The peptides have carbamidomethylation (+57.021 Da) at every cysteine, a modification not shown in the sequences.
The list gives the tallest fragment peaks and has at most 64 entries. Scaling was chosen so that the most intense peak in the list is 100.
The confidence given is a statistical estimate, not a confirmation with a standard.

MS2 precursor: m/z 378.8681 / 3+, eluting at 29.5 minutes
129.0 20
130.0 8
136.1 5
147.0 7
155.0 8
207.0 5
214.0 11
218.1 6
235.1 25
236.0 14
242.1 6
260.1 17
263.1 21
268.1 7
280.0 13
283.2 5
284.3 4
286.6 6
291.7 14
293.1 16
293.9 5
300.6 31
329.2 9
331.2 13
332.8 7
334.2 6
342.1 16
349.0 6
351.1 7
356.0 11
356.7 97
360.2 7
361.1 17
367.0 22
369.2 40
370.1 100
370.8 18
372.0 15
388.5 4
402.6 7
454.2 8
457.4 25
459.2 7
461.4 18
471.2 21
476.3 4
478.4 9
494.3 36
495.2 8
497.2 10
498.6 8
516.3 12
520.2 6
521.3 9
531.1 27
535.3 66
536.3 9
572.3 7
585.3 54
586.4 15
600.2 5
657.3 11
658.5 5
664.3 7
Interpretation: RGQEEGFIAK
Estimated confidence: 0.99
Modifications: none
Formula: C49H79N15O16
Monoisotopic mass: 1133.5829 Da
Share of listed intensity explained: 30%
Protein match: Succinyl-diaminopimelate desuccinylase (HNR31_000615, A0A7W0BXB9)
Residues: 56-65
Precursor neutral mass: 1133.582 Da
Residues the ladder does not order: R1-G2
Peaks accounted for: 535.3 y5, 300.6 b5^2, 471.2 b4, 129.0 a1 or y1-H2O, 461.4 y8^2, 342.1 b3, 291.7 b5-H2O^2, 331.2 y3, 657.3 b6, 214.0 b2, 536.3 y5 isotope, 329.2 b6^2, 478.4 y4, 454.2 b4-NH3, 332.8 y6^2, 268.1 y5^2, 147.0 y1, 664.3 y6, 402.6 b7^2, 459.2 b8^2, 218.1 y2, 658.5 b6 isotope, 600.2 b5

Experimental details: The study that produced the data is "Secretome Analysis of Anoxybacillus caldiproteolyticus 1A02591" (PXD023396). organism=Thermaerobacillus caldiproteolyticus. Digestion was done with trypsin. The mass spectrometer used was LTQ Orbitrap Elite, with CID as the fragmentation method. MS2 resolution: low (0.5 m/z tolerance).